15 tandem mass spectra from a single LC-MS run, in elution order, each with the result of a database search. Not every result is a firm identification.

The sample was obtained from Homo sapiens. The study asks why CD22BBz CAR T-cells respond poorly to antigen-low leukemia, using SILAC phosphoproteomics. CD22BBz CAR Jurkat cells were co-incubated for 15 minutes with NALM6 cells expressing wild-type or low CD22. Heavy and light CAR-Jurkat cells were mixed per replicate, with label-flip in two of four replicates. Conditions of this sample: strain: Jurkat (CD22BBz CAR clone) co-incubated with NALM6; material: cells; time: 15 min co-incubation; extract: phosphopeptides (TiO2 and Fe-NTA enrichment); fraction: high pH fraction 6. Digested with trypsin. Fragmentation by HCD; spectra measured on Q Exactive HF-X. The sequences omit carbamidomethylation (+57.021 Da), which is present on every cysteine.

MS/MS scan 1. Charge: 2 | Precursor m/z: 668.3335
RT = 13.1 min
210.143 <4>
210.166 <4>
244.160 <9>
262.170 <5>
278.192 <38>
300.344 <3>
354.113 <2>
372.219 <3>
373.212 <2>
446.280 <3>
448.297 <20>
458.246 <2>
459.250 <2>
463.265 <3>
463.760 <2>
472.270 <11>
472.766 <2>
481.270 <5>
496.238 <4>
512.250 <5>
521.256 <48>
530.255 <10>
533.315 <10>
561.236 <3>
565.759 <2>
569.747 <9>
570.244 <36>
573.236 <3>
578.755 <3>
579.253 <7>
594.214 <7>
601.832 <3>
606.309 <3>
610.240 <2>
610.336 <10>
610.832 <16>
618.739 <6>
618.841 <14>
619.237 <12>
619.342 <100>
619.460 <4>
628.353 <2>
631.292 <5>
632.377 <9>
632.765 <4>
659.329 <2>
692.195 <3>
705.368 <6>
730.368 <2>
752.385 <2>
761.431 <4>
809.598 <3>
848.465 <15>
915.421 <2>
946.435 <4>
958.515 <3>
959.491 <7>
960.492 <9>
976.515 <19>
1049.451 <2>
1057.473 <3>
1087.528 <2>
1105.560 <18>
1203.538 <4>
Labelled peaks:
b2-H2O	244.160
b2	262.170
y2	278.192
b3-H2O	372.219
y4-H3PO4	446.280
b4-H2O	459.250
y5-H3PO4	533.315
b10-NH3++	569.747
b5	606.309
precursor-H3PO4++	619.342
y5	631.292
y6-H3PO4	632.377
precursor-H2O++	659.329
b6	705.368
y6	730.368
y7-H3PO4	761.431
y8-H3PO4	848.465
y8	946.435
b9-H3PO4	960.492
y9-H3PO4	976.515
y9-NH3	1057.473
y10-H3PO4	1105.560
y10	1203.538
Putative IDs:
* K[Label:2H(4)]EQSEVSVS[Phospho]PR[Label:13C(6)], 95%
Elemental formula: C45[13C]6H85[2H]4N16O23P | Calculated mass: 1334.6476 Da | Precursor mass error: +3.6 ppm | Explained intensity: 50% | Bonds covered: 6 of 10 | Taxon: Homo sapiens

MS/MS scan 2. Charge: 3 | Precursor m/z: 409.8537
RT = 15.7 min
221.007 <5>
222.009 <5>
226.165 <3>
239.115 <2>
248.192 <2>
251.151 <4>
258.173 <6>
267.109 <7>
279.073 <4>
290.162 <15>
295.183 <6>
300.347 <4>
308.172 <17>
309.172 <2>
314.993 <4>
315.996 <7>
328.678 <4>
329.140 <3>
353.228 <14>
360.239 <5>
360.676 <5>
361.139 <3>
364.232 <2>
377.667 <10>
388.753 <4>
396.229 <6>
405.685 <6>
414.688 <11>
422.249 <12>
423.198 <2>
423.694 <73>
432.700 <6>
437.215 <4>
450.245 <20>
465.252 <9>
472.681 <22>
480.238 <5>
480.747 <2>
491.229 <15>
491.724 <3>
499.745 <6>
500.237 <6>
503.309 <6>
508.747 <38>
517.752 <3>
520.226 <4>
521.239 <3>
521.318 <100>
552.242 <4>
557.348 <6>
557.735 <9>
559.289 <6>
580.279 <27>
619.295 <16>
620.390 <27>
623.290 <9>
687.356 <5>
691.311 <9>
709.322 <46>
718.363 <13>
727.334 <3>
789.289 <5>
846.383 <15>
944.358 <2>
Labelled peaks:
y2	295.183
GIH internal	308.172
y3	396.229
y7-H3PO4++	423.694
GIHE internal	437.215
y4-H3PO4	465.252
y7++	472.681
y8-H3PO4++	480.238
y9-H3PO4++	508.747
y9++	557.735
y5-H3PO4	580.279
y6-H3PO4	709.322
y6-H2O	789.289
y7-H3PO4	846.383
y7	944.358
Putative IDs:
* LGIHEDS[Phospho]TNR[Label:13C(6)], 98%
Elemental formula: C40[13C]6H77N16O21P | Calculated mass: 1226.5388 Da | Precursor mass error: +0.4 ppm | Explained intensity: 40% | Bonds covered: 4 of 9 | Taxon: Homo sapiens

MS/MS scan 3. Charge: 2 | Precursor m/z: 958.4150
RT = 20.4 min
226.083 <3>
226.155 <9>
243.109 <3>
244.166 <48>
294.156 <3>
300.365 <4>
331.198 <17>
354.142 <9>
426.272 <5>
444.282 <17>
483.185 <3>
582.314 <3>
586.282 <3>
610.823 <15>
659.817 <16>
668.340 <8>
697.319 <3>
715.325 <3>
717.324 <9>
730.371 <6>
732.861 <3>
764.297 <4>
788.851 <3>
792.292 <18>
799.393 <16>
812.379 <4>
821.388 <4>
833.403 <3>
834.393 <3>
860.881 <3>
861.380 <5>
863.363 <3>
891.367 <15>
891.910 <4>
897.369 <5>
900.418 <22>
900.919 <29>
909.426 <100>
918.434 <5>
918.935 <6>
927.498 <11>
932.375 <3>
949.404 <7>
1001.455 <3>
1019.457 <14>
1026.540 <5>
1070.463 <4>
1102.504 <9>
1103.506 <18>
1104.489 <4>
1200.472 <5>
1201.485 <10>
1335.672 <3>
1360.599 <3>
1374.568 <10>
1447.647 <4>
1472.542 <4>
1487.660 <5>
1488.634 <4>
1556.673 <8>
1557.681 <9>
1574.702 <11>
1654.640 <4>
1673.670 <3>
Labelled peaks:
b7	586.282
b8-H2O	697.319
b8	715.325
y15-NH3++	764.297
b9	812.379
y8-H3PO4	833.403
y11-H3PO4	1102.504
y11-H3PO4 isotope	1103.506
y11	1200.472
y11 isotope	1201.485
y16	1673.670
Putative IDs:
* AGLESGAEPGDGDS[Phospho]DTTKK picked at isotope +1, 25%
* AGLESGAEPGDGDSDT[Phospho]TKK picked at isotope +1, 15%
* AGLESGAEPGDGDSDTT[Phospho]KK picked at isotope +1, 15%

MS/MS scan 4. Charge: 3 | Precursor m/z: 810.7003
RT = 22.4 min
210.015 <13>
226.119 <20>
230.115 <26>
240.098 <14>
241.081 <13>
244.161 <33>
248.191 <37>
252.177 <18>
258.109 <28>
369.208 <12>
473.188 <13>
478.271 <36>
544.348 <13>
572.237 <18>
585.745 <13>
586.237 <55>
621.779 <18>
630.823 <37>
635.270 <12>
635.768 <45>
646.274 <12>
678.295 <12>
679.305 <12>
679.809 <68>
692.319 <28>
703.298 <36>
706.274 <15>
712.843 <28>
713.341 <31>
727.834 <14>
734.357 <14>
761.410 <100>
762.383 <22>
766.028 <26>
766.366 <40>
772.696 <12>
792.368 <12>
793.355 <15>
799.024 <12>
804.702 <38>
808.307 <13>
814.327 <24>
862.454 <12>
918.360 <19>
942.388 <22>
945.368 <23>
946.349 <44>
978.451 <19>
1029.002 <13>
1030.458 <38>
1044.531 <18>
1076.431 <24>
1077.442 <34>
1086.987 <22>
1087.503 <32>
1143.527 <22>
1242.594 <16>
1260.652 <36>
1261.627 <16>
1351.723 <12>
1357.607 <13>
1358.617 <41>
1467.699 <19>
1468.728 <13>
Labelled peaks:
PQ internal	226.119
a2	230.115
b2-H2O	240.098
b2-NH3	241.081
y2	248.191
b2	258.109
b8-H2O++	473.188
b10-H2O++	585.745
b10-NH3++	586.237
b11-H2O++	635.270
b11-NH3++	635.768
y6	646.274
b12-NH3++	692.319
y7	703.298
b13-NH3++	727.834
y14++	734.357
precursor-H2O+++	804.702
b7-H2O	808.307
y8-NH3	814.327
y9-NH3	942.388
b8-H2O	945.368
b8-NH3	946.349
y10	1030.458
y20++	1086.987
y11	1143.527
y12	1242.594
y14	1467.699
Putative IDs:
* QESCSPHHPQVLAQQGSGSS[Phospho]PK[Label:2H(4)], 75%
* QESCSPHHPQVLAQQGSGS[Phospho]SPK[Label:2H(4)], 10%
Taxon: Homo sapiens

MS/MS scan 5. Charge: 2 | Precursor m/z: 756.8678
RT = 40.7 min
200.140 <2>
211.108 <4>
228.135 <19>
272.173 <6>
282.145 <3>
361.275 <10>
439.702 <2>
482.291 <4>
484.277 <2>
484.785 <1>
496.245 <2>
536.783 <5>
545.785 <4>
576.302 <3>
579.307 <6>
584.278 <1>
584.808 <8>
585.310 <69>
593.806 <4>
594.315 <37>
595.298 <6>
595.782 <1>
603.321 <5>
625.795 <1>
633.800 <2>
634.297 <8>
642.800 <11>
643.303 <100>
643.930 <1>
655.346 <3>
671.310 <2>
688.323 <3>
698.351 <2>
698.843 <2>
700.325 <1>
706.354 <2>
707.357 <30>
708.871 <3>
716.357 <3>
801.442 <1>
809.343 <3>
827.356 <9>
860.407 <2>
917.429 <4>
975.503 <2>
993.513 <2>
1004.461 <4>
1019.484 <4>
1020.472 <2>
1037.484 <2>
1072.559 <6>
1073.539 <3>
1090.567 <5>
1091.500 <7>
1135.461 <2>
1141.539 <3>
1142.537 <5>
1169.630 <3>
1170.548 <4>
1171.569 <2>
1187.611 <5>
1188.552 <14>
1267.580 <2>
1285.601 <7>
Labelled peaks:
a2	200.140
b2-NH3	211.108
b2	228.135
PPS internal	282.145
y3	361.275
y12-H3PO4++	545.785
y13-H3PO4++	594.315
y13-H2O++	634.297
y13++	643.303
y14++	700.325
y8	860.407
y9	917.429
y11-H3PO4	993.513
y10	1004.461
y12-H3PO4	1090.567
y11	1091.500
y12	1188.552
y13-H2O	1267.580
y13	1285.601
Putative IDs:
* INPPSSGGTSSS[Phospho]PIK[Label:2H(4)], 60%
* INPPSSGGTSS[Phospho]SPIK[Label:2H(4)], 15%
* INPPSSGGTS[Phospho]SSPIK[Label:2H(4)], 15%
* INPPSSGGT[Phospho]SSSPIK[Label:2H(4)], 5%
Taxon: Homo sapiens

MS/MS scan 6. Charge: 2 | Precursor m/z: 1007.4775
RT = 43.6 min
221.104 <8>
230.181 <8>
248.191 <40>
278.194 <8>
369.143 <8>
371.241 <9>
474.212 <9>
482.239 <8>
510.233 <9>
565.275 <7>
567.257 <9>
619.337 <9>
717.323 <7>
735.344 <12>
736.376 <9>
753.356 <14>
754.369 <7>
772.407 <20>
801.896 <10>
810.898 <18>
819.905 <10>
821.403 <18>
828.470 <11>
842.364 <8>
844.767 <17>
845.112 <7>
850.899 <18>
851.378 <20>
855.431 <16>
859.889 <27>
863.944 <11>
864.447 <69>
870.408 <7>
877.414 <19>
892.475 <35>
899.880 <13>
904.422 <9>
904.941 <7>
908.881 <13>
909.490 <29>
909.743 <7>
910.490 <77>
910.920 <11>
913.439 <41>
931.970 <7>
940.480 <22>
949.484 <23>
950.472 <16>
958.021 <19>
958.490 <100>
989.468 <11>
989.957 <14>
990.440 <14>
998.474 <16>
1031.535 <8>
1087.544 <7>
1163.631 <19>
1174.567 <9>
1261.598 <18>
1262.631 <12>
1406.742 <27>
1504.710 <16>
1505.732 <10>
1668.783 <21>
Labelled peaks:
y2-H2O	230.181
y2	248.191
a5	482.239
b5	510.233
PSHGSV internal	565.275
b6	567.257
b8-H2O	735.344
b8	753.356
y16-H3PO4++	772.407
y16++	821.403
y18-H3PO4++	864.447
y18-H2O++	904.422
y18++	913.439
precursor-H3PO4++	958.490
precursor-H2O++	998.474
y10	1087.544
y12-H3PO4	1163.631
y11	1174.567
y12	1261.598
y15-H3PO4	1406.742
y15	1504.710
b18-H3PO4	1668.783
Putative IDs:
* STPSHGSVSSLNSTGSLS[Phospho]PK[Label:2H(4)], 80%

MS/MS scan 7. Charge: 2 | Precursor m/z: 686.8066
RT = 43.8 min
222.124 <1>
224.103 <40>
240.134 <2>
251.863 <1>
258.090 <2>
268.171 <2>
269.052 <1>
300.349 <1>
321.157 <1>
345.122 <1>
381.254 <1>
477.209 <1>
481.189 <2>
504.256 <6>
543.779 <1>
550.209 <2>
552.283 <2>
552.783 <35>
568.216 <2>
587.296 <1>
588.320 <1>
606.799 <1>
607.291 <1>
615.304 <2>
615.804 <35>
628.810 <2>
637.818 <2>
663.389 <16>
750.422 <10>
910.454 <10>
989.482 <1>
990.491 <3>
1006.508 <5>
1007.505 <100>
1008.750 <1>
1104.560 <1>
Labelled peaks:
PC internal	258.090
y2	268.171
b2	269.052
PCS internal	345.122
y3	381.254
y9++	504.256
y10-H2O++	543.779
y10++	552.783
y11-H3PO4++	587.296
precursor-H3PO4++	637.818
y6	663.389
y7	750.422
y8	910.454
y9	1007.505
y10	1104.560
Putative IDs:
* TS[Phospho]PPCSPANLSR[Label:13C(6)], 95%
Elemental formula: C46[13C]6H88N17O22PS | Calculated mass: 1371.5949 Da | Precursor mass error: +2.7 ppm | Explained intensity: 64% | Bonds covered: 7 of 11 | Taxon: Homo sapiens

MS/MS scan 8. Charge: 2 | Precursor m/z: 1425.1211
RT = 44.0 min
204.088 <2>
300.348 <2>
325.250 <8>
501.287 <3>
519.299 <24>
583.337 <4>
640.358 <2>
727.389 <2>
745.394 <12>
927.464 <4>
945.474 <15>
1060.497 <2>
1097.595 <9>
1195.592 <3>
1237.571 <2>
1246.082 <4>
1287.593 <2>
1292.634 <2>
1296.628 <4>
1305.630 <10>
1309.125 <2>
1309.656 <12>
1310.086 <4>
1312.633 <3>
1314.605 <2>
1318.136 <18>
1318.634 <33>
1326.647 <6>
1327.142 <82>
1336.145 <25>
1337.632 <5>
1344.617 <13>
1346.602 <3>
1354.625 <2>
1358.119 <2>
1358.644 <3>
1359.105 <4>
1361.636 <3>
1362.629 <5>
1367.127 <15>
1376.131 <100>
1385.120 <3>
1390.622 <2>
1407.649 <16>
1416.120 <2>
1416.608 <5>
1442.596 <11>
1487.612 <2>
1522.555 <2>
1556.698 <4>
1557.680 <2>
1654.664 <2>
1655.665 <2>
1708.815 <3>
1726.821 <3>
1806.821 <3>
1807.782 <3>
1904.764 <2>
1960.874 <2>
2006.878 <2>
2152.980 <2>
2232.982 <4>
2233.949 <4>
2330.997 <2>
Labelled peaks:
b2	325.250
y5-H2O	501.287
y5	519.299
b4	583.337
b5	640.358
y7-H2O	727.389
y7	745.394
y9-H2O	927.464
y9	945.474
y10	1060.497
b10-H3PO4	1097.595
y13-H3PO4	1287.593
b11	1292.634
y14-H3PO4	1344.617
precursor-H3PO4++	1376.131
b12-NH3	1390.622
b12	1407.649
precursor-H2O++	1416.120
precursor-NH3++	1416.608
y14	1442.596
y16-H3PO4	1556.698
y16	1654.664
y16 isotope	1655.665
b17	1904.764
b19-H3PO4	2006.878
b21-H3PO4	2232.982
Putative IDs:
* R[Label:13C(6)]R[Label:13C(6)]EEGPPPPS[Phospho]PDGASS[Phospho]DAEPEPPSGR[Label:13C(6)], 55%
* R[Label:13C(6)]R[Label:13C(6)]EEGPPPPS[Phospho]PDGAS[Phospho]SDAEPEPPSGR[Label:13C(6)], 35%
Taxon: Homo sapiens

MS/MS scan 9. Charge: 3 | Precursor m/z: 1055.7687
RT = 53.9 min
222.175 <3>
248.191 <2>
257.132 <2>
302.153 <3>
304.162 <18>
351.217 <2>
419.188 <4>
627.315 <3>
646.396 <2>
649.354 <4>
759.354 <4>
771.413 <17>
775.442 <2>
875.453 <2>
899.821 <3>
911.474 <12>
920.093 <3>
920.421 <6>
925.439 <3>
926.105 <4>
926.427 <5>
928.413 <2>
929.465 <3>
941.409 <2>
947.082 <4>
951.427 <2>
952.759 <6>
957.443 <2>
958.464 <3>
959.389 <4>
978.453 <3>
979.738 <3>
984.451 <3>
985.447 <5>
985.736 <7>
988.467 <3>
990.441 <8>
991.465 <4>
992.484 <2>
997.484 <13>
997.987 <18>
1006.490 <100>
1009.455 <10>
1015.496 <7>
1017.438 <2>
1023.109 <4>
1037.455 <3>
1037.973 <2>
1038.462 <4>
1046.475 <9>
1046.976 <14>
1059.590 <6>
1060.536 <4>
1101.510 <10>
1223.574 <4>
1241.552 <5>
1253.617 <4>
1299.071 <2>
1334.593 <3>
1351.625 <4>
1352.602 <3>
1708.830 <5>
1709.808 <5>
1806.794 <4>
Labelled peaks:
y2	222.175
b3	302.153
y3	351.217
y5	646.396
b7	649.354
y6	775.442
b9	875.453
b18-H3PO4++	941.409
precursor-H3PO4+++	1023.109
b11	1060.536
b12	1223.574
Putative IDs:
* GLMAGGR[Label:13C(6)]PEGQYS[Phospho]EDEDTDT[Phospho]DEYK[Label:2H(4)]EAK[Label:2H(4)], 35%
* GLMAGGR[Label:13C(6)]PEGQYS[Phospho]EDEDT[Phospho]DTDEYK[Label:2H(4)]EAK[Label:2H(4)], 25%
* GLMAGGR[Label:13C(6)]PEGQYSEDEDT[Phospho]DT[Phospho]DEYK[Label:2H(4)]EAK[Label:2H(4)], 20%
Taxon: Homo sapiens

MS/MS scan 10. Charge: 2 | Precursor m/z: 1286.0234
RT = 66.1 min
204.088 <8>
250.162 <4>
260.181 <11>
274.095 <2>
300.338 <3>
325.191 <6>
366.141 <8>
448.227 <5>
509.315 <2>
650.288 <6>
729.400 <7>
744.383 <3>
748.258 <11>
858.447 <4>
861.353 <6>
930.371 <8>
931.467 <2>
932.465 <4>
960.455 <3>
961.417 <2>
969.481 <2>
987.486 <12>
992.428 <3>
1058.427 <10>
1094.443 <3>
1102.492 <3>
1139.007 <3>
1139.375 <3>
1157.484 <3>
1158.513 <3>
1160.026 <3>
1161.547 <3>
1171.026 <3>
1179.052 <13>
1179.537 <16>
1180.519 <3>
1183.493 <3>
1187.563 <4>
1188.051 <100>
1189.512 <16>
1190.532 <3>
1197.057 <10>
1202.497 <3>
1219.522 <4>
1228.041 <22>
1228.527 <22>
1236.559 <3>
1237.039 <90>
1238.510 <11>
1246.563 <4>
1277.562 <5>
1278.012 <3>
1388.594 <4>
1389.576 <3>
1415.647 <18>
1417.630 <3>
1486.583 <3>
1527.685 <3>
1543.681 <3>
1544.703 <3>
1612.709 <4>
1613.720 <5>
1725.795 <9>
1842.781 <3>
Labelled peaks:
b2	250.162
y3	325.191
b4-H3PO4	448.227
y5	509.315
b6-H3PO4	650.288
y7	729.400
b6	748.258
y8	858.447
b7	861.353
b8-H3PO4	930.371
y9-H2O	969.481
y9	987.486
b9-H3PO4	1058.427
y10	1102.492
b9-NH3	1139.375
precursor-H3PO4++	1237.039
y13	1415.647
b13-H3PO4	1486.583
y14	1543.681
y15-H3PO4	1612.709
y15-H3PO4 isotope	1613.720
y16-H3PO4	1725.795
Putative IDs:
* SR[Label:13C(6)]S[Phospho]ESDLS[Phospho]QPESDEEGYALSGR[Label:13C(6)], 60%
* S[Phospho]R[Label:13C(6)]SESDLS[Phospho]QPESDEEGYALSGR[Label:13C(6)], 25%
* SR[Label:13C(6)]SES[Phospho]DLS[Phospho]QPESDEEGYALSGR[Label:13C(6)], 10%
Taxon: Homo sapiens

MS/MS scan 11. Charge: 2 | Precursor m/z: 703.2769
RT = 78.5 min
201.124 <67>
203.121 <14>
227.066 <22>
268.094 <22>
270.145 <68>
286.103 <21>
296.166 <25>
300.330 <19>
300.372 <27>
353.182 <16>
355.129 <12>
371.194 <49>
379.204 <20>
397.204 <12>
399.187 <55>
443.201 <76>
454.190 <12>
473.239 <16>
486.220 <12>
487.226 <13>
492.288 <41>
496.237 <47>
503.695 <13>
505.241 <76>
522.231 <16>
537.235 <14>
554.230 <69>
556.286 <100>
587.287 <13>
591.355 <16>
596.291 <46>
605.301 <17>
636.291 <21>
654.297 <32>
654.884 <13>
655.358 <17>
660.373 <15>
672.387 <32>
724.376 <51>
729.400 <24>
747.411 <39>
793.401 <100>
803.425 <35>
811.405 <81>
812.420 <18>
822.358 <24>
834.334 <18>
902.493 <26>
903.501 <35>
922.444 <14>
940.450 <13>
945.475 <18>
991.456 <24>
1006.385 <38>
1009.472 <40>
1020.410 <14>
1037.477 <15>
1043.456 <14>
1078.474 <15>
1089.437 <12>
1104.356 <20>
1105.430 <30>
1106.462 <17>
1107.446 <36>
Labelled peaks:
b2	201.124
b3-H3PO4	270.145
y2	296.166
y3-CH4SO	379.204
b4-H3PO4	399.187
y3	443.201
b5-H3PO4	486.220
y4-CH4SO	492.288
y9-H3PO4++	554.230
y4	556.286
y5-CH4SO	591.355
y5	655.358
y6-H3PO4	724.376
y7-H3PO4	811.405
y6	822.358
y8-H3PO4	940.450
y8-H2O	1020.410
y9-H3PO4	1107.446
Putative IDs:
* SLS[Phospho]ESS[Phospho]VIM[Oxidation]DR[Label:13C(6)], 99%
Elemental formula: C43[13C]6H88N14O27P2S | Calculated mass: 1404.5341 Da | Precursor mass error: +3.7 ppm | Explained intensity: 40% | Bonds covered: 6 of 10 | Taxon: Homo sapiens

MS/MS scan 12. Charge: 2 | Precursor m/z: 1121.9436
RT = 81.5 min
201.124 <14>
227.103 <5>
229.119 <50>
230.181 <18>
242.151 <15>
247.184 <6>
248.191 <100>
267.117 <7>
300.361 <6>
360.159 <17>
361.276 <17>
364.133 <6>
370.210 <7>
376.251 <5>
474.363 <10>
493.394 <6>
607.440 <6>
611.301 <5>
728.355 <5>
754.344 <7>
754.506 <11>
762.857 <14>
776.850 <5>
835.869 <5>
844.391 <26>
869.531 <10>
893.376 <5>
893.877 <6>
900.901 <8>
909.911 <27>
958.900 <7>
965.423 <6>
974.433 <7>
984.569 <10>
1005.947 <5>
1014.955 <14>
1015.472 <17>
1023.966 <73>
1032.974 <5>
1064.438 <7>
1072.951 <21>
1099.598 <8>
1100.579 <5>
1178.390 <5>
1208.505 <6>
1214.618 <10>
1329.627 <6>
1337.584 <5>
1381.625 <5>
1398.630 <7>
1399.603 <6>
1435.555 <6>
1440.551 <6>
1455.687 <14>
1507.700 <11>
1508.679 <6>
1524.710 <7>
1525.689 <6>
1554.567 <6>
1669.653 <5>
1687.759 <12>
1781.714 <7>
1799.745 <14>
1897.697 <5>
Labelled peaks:
a2	201.124
b2	229.119
y2-H2O	230.181
y2	248.191
b3	360.159
y3	361.276
y4	493.394
y5	607.440
y13-H3PO4++	728.355
y6	754.506
y7	869.531
y15-H3PO4++	893.376
y15-H3PO4++ isotope	893.877
y16-H3PO4++	958.900
y8	984.569
precursor-H3PO4++	1072.951
y9	1099.598
y10	1214.618
y13-H3PO4	1455.687
b16-H3PO4	1897.697
Putative IDs:
* VEMYS[Phospho]GS[Phospho]DDDDDFNK[Label:2H(4)]LPK[Label:2H(4)], 90%
Elemental formula: C88H125[2H]8N21O41P2S | Calculated mass: 2241.8666 Da | Precursor mass error: +2.7 ppm | Explained intensity: 44% | Bonds covered: 11 of 17 | Taxon: Homo sapiens

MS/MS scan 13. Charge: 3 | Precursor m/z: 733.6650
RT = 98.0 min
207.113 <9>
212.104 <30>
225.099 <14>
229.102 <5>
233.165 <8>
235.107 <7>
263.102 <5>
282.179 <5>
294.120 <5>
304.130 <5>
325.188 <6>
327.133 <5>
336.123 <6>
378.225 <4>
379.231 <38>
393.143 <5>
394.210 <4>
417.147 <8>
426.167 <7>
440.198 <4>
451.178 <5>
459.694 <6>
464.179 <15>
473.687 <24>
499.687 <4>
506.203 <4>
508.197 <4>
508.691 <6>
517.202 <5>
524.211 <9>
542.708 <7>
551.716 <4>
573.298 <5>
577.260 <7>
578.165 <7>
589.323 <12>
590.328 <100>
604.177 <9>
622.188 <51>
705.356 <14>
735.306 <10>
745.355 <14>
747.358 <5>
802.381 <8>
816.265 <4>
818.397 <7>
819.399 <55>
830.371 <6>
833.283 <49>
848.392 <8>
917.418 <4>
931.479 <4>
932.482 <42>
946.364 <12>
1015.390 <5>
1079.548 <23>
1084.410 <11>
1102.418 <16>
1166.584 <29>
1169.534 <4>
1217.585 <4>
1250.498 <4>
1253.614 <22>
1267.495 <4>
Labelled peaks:
SF-CO internal	207.113
PN internal	212.104
b2	225.099
PM internal	229.102
SF internal	235.107
y2	282.179
b3-H3PO4	294.120
PNL internal	325.188
NDP internal	327.133
y3	379.231
b7++	417.147
PNPM internal	440.198
b8++	473.687
b9-H2O++	508.197
b9-NH3++	508.691
b9++	517.202
b5-H3PO4	524.211
b10-H2O++	551.716
y5-NH3	573.298
y5	590.328
b5-H2O	604.177
b5	622.188
y6	705.356
b7-H3PO4	735.306
y7	819.399
b7	833.283
b8-H3PO4	848.392
y8	932.482
b8	946.364
b9-H2O	1015.390
y9	1079.548
b10-H2O	1102.418
y10	1166.584
b11-H3PO4	1169.534
y11	1253.614
b11	1267.495
Putative IDs:
* SHS[Phospho]TEPNLSSFLNDPNPMK[Label:2H(4)], 95%
Elemental formula: C90H136[2H]4N25O35PS | Calculated mass: 2197.9653 Da | Precursor mass error: +3.6 ppm | Explained intensity: 78% | Bonds covered: 12 of 18 | Taxon: Homo sapiens

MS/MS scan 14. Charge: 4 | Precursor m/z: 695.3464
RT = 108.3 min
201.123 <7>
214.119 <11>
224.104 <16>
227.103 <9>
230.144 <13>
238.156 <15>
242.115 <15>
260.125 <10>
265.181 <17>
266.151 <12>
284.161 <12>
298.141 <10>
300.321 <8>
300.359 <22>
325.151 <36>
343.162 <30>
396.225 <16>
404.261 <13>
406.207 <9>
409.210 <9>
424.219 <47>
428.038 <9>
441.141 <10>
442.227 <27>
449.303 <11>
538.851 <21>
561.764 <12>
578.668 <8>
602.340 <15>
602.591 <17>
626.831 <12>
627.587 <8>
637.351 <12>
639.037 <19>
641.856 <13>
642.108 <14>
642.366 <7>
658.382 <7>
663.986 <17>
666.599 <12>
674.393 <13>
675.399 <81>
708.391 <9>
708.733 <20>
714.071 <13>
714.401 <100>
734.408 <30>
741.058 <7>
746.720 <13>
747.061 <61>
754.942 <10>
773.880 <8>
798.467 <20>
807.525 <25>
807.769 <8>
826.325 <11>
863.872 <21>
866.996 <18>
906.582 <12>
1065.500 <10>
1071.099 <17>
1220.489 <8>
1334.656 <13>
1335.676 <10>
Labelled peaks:
b3-H2O	242.115
b3	260.125
y2	265.181
PEA internal	298.141
b4-H3PO4	343.162
y7++	404.261
b4	441.141
b5-H3PO4	442.227
y4	449.303
y10++	538.851
y6	675.399
y20+++	747.061
y15++	798.467
y7	807.525
y16++	866.996
y8	906.582
y20-H3PO4++	1071.099
Putative IDs:
* TGTT[Phospho]VPES[Phospho]IHSFIGDGLVK[Label:2H(4)]PEALNK[Label:2H(4)], 65%
* T[Phospho]GTTVPES[Phospho]IHSFIGDGLVK[Label:2H(4)]PEALNK[Label:2H(4)], 15%
* TGT[Phospho]TVPES[Phospho]IHSFIGDGLVK[Label:2H(4)]PEALNK[Label:2H(4)], 15%
Taxon: Homo sapiens

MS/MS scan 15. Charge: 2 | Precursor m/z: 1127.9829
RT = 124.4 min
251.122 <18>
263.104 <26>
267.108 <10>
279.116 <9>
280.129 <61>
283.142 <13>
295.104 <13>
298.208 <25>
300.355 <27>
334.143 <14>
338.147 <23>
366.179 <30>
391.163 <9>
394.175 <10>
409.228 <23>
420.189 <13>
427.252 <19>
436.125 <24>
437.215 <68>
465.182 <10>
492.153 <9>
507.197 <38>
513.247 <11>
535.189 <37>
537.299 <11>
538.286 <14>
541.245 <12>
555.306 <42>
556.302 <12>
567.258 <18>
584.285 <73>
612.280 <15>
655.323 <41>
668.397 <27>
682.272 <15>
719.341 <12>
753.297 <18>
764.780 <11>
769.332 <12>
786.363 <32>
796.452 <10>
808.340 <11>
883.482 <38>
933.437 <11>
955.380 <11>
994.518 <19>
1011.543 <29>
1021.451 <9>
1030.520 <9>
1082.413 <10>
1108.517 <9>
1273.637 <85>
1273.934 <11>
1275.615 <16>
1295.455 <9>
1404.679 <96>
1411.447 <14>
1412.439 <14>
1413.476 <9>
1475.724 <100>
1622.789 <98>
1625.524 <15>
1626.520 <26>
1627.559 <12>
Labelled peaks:
MF-CO internal	251.122
FD internal	263.104
MF internal	279.116
y2	298.208
FDQ internal	391.163
y3	427.252
b4-H3PO4	436.125
AMFD internal	465.182
b5-H3PO4	535.189
y4-H2O	537.299
y4-NH3	538.286
y4	555.306
y5	668.397
b7-H3PO4	753.297
y6	796.452
y7	883.482
y8-NH3	994.518
y8	1011.543
y10	1273.637
y11	1404.679
y12	1475.724
y13	1622.789
Putative IDs:
* AT[Phospho]S[Phospho]NVFAMFDQSQIQEFK[Label:2H(4)], 99%
Elemental formula: C93H137[2H]4N23O36P2S | Calculated mass: 2253.9357 Da | Precursor mass error: +6.9 ppm | Explained intensity: 48% | Bonds covered: 11 of 17